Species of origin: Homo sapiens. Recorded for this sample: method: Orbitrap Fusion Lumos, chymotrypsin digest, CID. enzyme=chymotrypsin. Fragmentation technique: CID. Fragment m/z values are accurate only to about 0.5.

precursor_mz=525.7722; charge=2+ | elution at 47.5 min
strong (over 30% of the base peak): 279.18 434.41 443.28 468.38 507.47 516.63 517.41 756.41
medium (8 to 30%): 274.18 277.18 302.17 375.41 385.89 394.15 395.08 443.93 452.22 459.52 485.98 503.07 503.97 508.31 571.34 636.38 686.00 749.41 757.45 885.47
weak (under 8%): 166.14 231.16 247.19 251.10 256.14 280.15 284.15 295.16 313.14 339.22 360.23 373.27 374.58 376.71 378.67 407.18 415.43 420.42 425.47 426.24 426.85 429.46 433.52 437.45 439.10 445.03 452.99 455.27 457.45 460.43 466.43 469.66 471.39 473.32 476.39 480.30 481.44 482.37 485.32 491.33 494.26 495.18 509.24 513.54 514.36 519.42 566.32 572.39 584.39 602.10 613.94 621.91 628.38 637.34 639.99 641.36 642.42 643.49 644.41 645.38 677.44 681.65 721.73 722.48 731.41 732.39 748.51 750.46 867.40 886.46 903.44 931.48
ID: DWLRGKEF, 0.99
Theoretical neutral mass: 1049.5294 Da | Precursor mass error: +0.4 ppm | Explained intensity: 48% | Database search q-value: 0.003 | Observed mass: 1049.530 Da | Order not shown by the fragments: none
Annotation: 468.38 y7²⁺, 443.28 b7²⁺, 516.63 precursor-H2O²⁺, 756.41 b6, 749.41 y6, 277.18 y2-H2O, 302.17 b2, 636.38 y5, 274.18 a2, 757.45 b6 M+1, 885.47 b7, 375.41 y6²⁺, 571.34 b4, 284.15 b2-H2O, 480.30 y4, 750.46 y6 M+1, 166.14 y1, 731.41 y6-H2O, 481.44 y4 M+1, 628.38 b5, 637.34 y5 M+1, 886.46 b7 M+1, 295.16 y2, 572.39 b4 M+1